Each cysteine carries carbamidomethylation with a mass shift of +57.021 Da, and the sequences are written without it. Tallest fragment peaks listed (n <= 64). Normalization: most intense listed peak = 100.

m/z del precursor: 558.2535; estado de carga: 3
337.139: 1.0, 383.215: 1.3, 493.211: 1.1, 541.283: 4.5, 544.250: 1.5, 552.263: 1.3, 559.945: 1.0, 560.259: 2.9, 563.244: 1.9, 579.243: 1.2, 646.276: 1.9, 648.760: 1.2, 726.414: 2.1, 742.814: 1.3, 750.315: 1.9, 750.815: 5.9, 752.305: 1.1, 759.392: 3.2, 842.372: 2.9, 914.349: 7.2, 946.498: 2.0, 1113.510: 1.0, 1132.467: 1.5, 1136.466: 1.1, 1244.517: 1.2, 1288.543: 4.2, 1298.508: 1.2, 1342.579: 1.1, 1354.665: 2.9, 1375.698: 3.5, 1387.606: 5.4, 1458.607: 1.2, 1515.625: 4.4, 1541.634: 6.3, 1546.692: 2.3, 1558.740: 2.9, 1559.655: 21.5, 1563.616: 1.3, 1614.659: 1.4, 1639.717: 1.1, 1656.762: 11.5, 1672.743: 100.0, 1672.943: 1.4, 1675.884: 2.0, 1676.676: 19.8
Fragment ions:
* 1672.74 = prec+
* 1559.66 = y14+
* 914.35 = b8+
* 1541.63 = y14-H2O+
* 1387.61 = y12+
* 541.28 = y5+
* 1288.54 = y11+
* 759.39 = y7+
* 563.24 = y10++
* 1132.47 = b10+
* 742.81 = y13-H2O++
* 383.22 = y3+
Suggested sequence: LGDVYVNDAFGTAHR plus a potassium ion in place of a proton (+37.956 Da), site not determined, probability 90%
Neutral mass: 1671.739 Da

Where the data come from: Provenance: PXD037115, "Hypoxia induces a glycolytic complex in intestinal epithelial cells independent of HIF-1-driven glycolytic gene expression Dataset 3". Organism of origin: Homo sapiens. Experimental condition: strain: Caco-2; material: cells. Digest: trypsin. Measured on Q Exactive. Multiply charged fragments may be listed at their singly charged m/z, since the data were charge-deconvoluted.